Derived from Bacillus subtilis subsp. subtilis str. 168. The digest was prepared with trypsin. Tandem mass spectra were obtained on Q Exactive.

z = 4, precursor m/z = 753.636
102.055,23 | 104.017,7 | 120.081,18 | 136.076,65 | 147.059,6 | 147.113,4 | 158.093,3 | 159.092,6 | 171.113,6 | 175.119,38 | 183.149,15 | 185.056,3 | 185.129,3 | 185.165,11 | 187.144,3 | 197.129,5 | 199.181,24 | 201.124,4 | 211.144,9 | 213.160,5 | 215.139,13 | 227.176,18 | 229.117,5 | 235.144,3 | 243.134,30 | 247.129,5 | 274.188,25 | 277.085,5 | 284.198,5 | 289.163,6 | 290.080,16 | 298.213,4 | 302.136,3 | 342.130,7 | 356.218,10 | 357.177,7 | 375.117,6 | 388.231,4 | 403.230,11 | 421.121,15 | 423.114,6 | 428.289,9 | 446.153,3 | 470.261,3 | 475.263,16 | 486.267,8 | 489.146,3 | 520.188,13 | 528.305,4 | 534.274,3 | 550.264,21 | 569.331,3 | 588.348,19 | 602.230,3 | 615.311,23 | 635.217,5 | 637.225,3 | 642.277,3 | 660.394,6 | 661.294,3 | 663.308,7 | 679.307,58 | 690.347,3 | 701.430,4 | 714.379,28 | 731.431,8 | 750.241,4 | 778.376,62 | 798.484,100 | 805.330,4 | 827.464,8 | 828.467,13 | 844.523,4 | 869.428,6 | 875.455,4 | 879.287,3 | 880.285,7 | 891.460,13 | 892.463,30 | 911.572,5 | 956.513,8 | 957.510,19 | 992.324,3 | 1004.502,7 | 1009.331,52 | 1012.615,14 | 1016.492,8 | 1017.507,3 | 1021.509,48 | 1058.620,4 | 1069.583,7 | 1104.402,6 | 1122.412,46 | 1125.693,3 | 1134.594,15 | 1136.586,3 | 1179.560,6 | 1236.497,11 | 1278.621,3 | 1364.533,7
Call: IIAETPEDFYVYSGDDALTLPILSVGGR (99%)
Monoisotopic mass: 3010.5175 Da; Matched intensity: 32%; Species: Bacillus subtilis; Measured neutral mass: 3010.515 Da; Order taken from the database: E4-T5, P6-D8, Y12-A17
What each peak is:
175.119	y1
289.163	y3
388.231	y4
475.263	y5
588.348	y6
701.430	y7
798.484	y8
911.572	y9
1012.615	y10
1125.693	y11
227.176	b2
298.213	b3
528.305	b5
869.428	b8
1016.492	b9
1179.560	b10
1278.621	b11
158.093	y1-NH3
199.181	a2
302.136	int(AET)
342.130	int(PED)
375.117	int(SGDD)
102.055	immonium E
120.081	immonium F
136.076	immonium Y